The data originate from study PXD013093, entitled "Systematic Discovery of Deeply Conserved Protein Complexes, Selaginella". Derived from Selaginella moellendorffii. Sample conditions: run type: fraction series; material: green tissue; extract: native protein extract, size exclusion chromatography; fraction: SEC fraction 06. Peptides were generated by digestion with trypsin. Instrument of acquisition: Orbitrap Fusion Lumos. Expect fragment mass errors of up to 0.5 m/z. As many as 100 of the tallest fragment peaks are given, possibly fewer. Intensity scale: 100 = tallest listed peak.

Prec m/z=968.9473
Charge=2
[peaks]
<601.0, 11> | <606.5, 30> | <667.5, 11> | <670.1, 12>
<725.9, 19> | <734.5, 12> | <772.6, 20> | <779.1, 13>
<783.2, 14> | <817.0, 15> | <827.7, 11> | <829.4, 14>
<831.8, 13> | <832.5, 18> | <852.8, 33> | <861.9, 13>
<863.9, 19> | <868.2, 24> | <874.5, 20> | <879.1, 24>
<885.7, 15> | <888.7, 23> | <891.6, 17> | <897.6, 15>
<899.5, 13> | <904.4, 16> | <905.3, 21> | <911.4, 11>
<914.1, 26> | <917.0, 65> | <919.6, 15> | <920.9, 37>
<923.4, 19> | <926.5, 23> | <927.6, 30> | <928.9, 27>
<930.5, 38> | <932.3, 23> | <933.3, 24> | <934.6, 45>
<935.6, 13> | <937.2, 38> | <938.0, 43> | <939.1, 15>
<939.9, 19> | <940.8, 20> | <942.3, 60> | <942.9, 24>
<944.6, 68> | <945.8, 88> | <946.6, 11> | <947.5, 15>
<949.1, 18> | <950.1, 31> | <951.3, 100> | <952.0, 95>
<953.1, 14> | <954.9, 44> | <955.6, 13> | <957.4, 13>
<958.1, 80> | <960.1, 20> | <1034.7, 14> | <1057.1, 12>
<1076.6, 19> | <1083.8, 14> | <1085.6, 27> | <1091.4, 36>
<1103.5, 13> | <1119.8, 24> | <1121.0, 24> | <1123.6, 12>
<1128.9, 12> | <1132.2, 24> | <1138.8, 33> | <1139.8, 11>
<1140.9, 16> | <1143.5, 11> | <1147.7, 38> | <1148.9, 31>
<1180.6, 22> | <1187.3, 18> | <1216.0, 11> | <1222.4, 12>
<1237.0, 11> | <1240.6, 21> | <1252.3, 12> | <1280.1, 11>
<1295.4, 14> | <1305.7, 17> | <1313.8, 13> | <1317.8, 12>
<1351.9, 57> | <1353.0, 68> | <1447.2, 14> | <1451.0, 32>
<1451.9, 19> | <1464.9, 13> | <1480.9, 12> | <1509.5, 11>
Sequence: EDEIVGM[Oxidation]GNDGVVDGSSIK
Certainty: 0.90
Not ruled out: none in contention
PTMs: oxidation on M7
Monoisotopic mass: 1935.8732 Da
Error: +3.6 ppm
Bonds covered: 5 of 18
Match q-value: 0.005
Precursor neutral mass: 1935.880 Da
Order not fixed by the main ion series: E1-I4, G6-M7, G8-D10, G11-V13, D14-K19
Peak labels: y6 at 606.5; y12 at 1147.7; y14 at 1351.9; y15 at 1451.0; b10 at 1076.6; b7-H2O at 772.6; b8-H2O at 829.4; b13-H2O at 1313.8; precursor-H2O 2+ at 960.1; y12 isotope at 1148.9; y15 isotope at 1451.9